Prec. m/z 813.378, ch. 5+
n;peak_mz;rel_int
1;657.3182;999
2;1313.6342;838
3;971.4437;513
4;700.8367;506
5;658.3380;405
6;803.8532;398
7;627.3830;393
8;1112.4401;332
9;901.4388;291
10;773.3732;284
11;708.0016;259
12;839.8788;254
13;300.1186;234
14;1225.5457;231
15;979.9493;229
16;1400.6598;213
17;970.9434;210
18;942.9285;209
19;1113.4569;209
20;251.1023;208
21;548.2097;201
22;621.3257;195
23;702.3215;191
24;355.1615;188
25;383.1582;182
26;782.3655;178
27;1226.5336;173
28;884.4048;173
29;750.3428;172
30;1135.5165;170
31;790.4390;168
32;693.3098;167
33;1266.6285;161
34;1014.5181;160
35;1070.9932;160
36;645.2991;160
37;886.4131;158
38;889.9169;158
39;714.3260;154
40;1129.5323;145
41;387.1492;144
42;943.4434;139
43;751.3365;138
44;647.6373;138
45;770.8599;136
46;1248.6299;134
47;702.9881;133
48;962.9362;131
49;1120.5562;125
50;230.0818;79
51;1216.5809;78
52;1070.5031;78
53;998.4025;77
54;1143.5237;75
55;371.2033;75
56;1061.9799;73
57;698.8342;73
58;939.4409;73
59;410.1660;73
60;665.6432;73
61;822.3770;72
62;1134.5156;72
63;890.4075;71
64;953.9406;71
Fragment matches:
y3 371.2033
y7 773.3732
y8 901.4388
y9 1014.5181
y10 1129.5323
y11 1216.5809
y12 1313.6342
y12^2 657.3182
y13 1400.6598
y13^2 700.8367
y14^2 782.3655
y15^2 839.8788
y17^2 953.9406
y19^3 702.3215
y32^3 1134.5156
b19^2 979.9493
b22^2 1143.5237
y8-NH3 884.4048
b4-H2O 410.1660
b5-NH3 548.2097
b13-H2O^2 645.2991
b14-NH3^2 714.3260
b15-NH3^2 770.8599
b18-NH3^2 942.9285
b19-H2O^2 970.9434
b19-NH3^2 971.4437
b21-NH3^2 1070.5031
YS internal 251.1023
SPD internal 300.1186
SPSD internal 387.1492
Peptide call: QSPDHPTVGAGM(ox)LHITENGPTEVDYSPSDIQDSSLSHK (prob. 0.90)
Modified residues: oxidation on M12
Bonds covered: 14 of 37
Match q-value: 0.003
Organism: Rattus norvegicus
Precursor neutral mass: 4061.854 Da

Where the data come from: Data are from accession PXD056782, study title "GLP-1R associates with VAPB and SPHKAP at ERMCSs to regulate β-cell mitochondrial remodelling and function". The sample was sourced from Rattus norvegicus. Conditions of this sample: material: beta cell line (insulinoma cells); extract: anti-FLAG co-immunoprecipitate, on-bead tryptic digest. Digestion was done with trypsin. The measurements used Q Exactive as the mass spectrometer and HCD for fragmentation.